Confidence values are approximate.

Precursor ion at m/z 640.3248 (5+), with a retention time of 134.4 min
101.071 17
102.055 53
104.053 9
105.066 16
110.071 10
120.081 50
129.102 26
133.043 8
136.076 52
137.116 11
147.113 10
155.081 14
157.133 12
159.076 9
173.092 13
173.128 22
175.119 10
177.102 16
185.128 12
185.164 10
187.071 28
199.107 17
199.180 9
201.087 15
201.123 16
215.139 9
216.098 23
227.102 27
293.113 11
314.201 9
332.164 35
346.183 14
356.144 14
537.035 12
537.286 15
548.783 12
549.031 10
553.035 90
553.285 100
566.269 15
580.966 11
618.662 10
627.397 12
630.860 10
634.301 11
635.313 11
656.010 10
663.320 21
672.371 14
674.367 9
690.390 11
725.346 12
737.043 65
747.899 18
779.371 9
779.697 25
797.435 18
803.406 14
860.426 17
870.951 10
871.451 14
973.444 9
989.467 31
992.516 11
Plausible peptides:
1) KLNFNGEGEPEELM(+15.99)VDNWRPAQPLKNR | 90%
Elemental formula: C139H217N41O44S
Error: +4.8 ppm
Matched intensity: 32%
Cleavages seen: 11 of 26
Taxon: Homo sapiens
Peaks accounted for: 101.071 immonium Q; 102.055 immonium E; 104.053 immonium M; 120.081 immonium F; 175.119 y1; 314.201 y5++; 356.144 int(EPE); 580.966 y14+++; 618.662 y15+++; 627.397 y5; 674.367 b6; 690.390 y11++; 737.043 y18+++; 747.899 y12++; 797.435 y13++; 803.406 b7; 860.426 b8; 870.951 y14++; 871.451 y14++ 13C; 989.467 b9

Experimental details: The sample was prepared from Homo sapiens. Sample details: material: breast tumour tissue (FFPE) spiked with super-SILAC mix. The peptides come from proteins digested with trypsin. Tandem mass spectra were obtained by HCD.